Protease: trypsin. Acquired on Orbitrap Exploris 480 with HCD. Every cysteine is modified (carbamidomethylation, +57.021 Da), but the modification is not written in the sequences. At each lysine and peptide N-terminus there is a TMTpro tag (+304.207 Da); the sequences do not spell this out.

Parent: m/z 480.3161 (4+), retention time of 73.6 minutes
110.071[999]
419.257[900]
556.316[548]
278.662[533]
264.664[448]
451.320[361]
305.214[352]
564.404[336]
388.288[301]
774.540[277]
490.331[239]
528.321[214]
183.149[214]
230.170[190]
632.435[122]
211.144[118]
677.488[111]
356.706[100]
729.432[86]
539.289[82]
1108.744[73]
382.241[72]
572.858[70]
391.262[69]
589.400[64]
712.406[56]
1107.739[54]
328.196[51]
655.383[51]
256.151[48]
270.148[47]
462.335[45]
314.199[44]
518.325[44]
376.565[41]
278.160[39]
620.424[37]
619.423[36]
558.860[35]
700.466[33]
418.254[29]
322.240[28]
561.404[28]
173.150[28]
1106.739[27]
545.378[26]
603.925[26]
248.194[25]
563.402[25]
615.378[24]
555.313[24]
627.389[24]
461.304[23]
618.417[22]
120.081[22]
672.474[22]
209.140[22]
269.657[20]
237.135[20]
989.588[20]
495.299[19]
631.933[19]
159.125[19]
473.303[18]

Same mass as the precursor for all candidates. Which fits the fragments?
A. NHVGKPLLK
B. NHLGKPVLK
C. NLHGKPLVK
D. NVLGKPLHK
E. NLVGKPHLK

NHVGKPLLK, option A. Compare the matched b and y ions: 15 for A, 5 for B, 2 for C, 3 for D and 3 for E.

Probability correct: 99%
Explained peaks: 451.32: y1 | 564.40: y2 | 677.49: y3 | 774.54: y4 | 603.93: y5^2+ | 632.44: y6^2+ | 419.26: b1 | 556.32: b2 | 278.66: b2^2+ | 655.38: b3 | 328.20: b3^2+ | 712.41: b4 | 356.71: b4^2+ | 572.86: b5^2+ | 382.24: b5^3+ | 539.29: b2-NH3 | 269.66: b2-H2O^2+ | 270.15: b2-NH3^2+ | 391.26: a1 | 528.32: a2 | 627.39: a3 | 183.15: internal-PL-CO | 209.14: internal-HV-CO | 211.14: internal-PL | 237.14: internal-HV | 462.34: internal-GK-CO | 490.33: internal-GK | 589.40: internal-VGK | 700.47: internal-GKPL | 110.07: immonium H | 305.21: tag ion